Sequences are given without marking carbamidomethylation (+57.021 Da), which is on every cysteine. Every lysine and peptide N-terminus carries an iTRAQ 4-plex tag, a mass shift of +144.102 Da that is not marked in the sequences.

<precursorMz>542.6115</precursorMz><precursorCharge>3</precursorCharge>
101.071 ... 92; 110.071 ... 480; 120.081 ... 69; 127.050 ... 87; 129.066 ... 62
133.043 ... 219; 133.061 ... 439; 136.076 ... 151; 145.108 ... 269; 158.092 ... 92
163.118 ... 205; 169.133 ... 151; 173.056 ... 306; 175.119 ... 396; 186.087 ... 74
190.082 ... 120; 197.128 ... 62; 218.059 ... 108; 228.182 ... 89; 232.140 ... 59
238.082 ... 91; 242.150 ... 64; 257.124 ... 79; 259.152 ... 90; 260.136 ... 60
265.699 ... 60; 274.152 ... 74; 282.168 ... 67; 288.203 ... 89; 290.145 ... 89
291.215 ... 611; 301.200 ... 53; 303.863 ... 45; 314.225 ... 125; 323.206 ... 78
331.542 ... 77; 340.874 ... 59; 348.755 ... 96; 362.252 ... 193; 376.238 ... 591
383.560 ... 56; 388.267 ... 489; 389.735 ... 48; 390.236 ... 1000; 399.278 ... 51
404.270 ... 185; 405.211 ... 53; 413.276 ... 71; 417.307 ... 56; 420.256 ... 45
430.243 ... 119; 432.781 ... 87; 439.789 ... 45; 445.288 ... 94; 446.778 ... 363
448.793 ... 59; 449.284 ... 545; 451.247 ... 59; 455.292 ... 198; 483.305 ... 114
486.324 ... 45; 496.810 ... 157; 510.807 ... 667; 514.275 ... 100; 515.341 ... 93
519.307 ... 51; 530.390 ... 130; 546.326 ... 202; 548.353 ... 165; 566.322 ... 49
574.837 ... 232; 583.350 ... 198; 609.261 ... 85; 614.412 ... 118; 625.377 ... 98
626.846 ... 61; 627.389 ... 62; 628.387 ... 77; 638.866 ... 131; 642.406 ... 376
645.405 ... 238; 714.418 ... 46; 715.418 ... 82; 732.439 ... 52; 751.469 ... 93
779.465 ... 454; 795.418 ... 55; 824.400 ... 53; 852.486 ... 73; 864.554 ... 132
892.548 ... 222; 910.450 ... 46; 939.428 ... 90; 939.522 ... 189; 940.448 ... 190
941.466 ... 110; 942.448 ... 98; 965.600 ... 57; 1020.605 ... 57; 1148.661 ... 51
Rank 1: REIVHIQAGQCGN [0.50]; or REIVHLQAGQCGN [0.50]
I/L variants: identical fragment masses.
Measured neutral mass: 1624.813 Da
Annotated peaks, assuming the first: 101.071 = Q immonium, 110.071 = H immonium, 133.043 = C(cam) immonium, 133.061 = y1, 145.108 = tag ion, 173.056 = y2-17, 190.082 = y2, 257.124 = internal QAG, 390.236 = b5^2, 446.778 = b6^2, 510.807 = b7^2, 515.341 = a3, 546.326 = b8^2, 566.322 = b9-17^2, 574.837 = b9^2, 614.412 = a4, 625.377 = b4-17, 638.866 = b10^2, 642.406 = b4, 751.469 = a5, 779.465 = b5, 864.554 = a6, 892.548 = b6, 1020.605 = b7, 1148.661 = b9

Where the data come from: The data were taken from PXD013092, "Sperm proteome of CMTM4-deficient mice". Source organism: Mus musculus. The proteins had been digested by trypsin. The measurements were made on Q Exactive.